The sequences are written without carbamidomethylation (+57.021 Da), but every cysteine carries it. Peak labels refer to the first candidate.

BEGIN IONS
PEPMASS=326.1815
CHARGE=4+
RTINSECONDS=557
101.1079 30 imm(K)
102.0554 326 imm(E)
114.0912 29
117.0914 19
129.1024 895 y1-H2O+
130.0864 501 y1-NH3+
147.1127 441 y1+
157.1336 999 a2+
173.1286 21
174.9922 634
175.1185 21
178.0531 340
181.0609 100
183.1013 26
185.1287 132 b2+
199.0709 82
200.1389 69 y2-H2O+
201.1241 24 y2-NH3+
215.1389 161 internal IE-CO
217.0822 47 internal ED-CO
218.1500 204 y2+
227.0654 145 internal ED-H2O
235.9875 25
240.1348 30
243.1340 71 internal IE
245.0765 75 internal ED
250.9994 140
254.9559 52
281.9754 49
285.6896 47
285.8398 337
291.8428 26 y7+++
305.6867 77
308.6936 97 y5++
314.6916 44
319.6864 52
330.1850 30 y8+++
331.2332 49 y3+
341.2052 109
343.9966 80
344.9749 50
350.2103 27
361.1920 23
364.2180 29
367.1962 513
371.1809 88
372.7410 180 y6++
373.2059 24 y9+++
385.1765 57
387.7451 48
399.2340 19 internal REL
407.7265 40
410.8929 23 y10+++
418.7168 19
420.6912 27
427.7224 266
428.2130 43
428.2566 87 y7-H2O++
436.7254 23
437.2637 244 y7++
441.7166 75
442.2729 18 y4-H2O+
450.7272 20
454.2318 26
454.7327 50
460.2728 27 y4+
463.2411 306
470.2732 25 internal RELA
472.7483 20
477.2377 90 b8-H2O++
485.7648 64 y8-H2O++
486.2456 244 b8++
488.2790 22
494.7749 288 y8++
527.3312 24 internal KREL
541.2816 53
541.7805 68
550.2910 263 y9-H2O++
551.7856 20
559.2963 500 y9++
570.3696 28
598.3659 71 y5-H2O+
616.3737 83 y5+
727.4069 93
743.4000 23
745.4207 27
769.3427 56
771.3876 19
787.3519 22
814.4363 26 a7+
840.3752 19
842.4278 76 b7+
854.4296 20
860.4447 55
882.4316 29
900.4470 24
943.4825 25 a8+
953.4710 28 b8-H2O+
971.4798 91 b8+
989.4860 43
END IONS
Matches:
  AIEDEKRELAK: very high, 99%
Calculated mass: 1300.6987 Da
Error: -1.4 ppm
Intensity explained: 59%
Backbone bonds with an ion: 10 of 10
Taxon: Homo sapiens
Neutral mass: 1300.697 Da
Residues the ladder does not order: none

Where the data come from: Sample: Homo sapiens. Digestion: trypsin. Spectra were acquired by HCD fragmentation.